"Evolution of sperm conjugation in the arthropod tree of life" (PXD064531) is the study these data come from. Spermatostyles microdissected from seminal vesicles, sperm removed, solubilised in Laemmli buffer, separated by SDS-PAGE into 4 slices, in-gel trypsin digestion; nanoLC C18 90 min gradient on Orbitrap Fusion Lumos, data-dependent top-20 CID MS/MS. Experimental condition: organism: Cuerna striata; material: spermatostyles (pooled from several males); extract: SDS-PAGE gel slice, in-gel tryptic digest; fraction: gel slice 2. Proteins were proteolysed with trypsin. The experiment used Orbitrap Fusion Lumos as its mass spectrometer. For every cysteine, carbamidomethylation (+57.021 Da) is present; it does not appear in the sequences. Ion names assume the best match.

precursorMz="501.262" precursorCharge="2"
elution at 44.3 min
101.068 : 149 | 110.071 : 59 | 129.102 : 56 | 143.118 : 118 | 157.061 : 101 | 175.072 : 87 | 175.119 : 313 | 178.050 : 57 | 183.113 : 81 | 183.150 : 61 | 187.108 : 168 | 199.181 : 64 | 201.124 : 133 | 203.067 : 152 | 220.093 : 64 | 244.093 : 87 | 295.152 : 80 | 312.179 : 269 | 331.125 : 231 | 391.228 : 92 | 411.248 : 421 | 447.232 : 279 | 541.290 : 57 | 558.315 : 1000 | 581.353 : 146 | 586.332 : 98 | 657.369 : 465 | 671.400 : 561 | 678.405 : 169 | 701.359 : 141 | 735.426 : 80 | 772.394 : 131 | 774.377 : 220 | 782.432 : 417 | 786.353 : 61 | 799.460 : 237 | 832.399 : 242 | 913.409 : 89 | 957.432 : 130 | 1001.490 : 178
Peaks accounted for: immonium H at 110.071, a2 at 175.072, y1 at 175.119, b2 at 203.067, DQ internal at 244.093, y2-NH3 at 295.152, y2 at 312.179, b3 at 331.125, y3 at 411.248, y4-NH3 at 541.290, y4 at 558.315, y5 at 671.400, y6-NH3 at 782.432, y6 at 799.460
Candidate: SDQLFVHR
Estimated probability: 99%
Formula: C44H68N14O13
Intensity explained: 53%
Backbone bonds with an ion: 6 of 7
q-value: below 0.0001
Protein: NADH dehydrogenase [ubiquinone] flavoprotein 2, mitochondrial (g.16260, A0A1B6FPB4)